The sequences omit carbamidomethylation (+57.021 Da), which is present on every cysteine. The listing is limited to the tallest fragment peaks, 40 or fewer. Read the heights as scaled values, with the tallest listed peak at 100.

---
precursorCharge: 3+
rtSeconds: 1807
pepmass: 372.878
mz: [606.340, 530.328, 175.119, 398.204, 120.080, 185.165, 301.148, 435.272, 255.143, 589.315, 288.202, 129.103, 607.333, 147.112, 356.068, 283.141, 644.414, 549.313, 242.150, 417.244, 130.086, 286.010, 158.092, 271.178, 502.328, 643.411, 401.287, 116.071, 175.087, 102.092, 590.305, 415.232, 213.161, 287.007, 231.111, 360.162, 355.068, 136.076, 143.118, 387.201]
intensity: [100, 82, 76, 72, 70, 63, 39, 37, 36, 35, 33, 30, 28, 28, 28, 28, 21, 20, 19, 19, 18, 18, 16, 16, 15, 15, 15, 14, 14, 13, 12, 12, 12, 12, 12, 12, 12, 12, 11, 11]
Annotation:
ion	m/z
y1 +R	175.119
y2 +L	288.202
y3 +F	435.272
y4 +N	549.313
y5 +G	606.340
b3 +KGD	301.148
b4 +P	398.204
y1-NH3	158.092
y2-NH3	271.178
y5-NH3	589.315
b3-H2O	283.141
imm F	120.080
Possible identities:
1) KGDPIGNFLR | 0.99
Elemental formula: C50H81N15O14
From protein: Protein XAP5 CIRCADIAN TIMEKEEPER (XCT, Q8H110)
Residues: 215-224
Taxon: Arabidopsis thaliana
Measured neutral mass: 1115.612 Da
Stretches of unproven order: K1-D3

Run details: Taxon: Arabidopsis thaliana. Sample details: strain: Col-0; material: seedling nuclei; time: 15-day-old seedlings; medium: MS medium with 1% sucrose; extract: nuclear protein extract. For digestion, trypsin was used. Mass spectrometer used: Q Exactive Plus.